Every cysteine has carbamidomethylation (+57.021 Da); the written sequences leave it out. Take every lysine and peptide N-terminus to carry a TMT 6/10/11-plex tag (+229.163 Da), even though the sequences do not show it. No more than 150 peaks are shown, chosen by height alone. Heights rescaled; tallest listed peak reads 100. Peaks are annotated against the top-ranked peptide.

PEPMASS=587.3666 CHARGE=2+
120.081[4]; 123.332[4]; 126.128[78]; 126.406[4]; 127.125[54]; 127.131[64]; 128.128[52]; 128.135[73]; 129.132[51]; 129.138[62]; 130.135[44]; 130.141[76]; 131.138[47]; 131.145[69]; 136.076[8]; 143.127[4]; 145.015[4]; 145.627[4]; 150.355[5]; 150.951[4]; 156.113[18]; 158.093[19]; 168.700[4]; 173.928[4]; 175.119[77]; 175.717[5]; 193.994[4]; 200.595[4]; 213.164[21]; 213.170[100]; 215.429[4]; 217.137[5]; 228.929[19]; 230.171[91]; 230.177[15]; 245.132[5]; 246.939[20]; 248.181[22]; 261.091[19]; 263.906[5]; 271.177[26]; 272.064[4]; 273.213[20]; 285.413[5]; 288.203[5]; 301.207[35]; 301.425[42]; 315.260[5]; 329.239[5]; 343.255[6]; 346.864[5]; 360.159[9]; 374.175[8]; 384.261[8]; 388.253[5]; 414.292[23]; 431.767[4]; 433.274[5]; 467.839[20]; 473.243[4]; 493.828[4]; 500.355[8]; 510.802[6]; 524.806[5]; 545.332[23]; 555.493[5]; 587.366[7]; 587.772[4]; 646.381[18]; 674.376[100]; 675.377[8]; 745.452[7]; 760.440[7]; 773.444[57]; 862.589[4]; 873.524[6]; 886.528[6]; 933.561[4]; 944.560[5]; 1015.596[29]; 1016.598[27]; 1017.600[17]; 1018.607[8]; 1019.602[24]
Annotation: 175.119: y1 +R | 288.203: y2 +L | 500.355: y4 +VI | 760.440: y6 +ME | 873.524: y7 +I | 301.207: b1 +A | 414.292: b2 +I | 545.332: b3 +M | 674.376: b4 +E | 773.444: b5 +V | 886.528: b6 +I | 158.093: y1-NH3 | 271.177: y2-NH3 | 384.261: y3-NH3 | 273.213: a1 | 646.381: a4 | 745.452: a5 | 587.366: p^2 | 360.159: MEV internal | 374.175: IME internal | 473.243: IMEV internal | 230.171: cleaved tag | 126.128: tag reporter | 127.125: tag reporter | 127.131: tag reporter | 128.128: tag reporter | 128.135: tag reporter | 129.132: tag reporter | 129.138: tag reporter | 130.135: tag reporter | 130.141: tag reporter | 131.138: tag reporter | 131.145: tag reporter | 675.377: b4 iso1
Peptide matches:
* AIMEVILR	99%
Elemental formula: C50[13C]4H97N12[15N]O13S | Monoisotopic mass: 1172.7154 Da | Error: +2.8 ppm | Matched intensity: 69% | Backbone bonds with an ion: 7 of 7 | Source protein: Ral GTPase-activating protein subunit alpha-2 (Ralgapa2, A3KGS3) | Measured neutral mass: 1172.719 Da | Order taken from the database: none

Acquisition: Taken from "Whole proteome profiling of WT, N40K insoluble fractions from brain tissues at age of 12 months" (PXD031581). Organism(s): Mus musculus. Cleaved with trypsin. The instrument was Q Exactive HF, and the fragmentation method was HCD.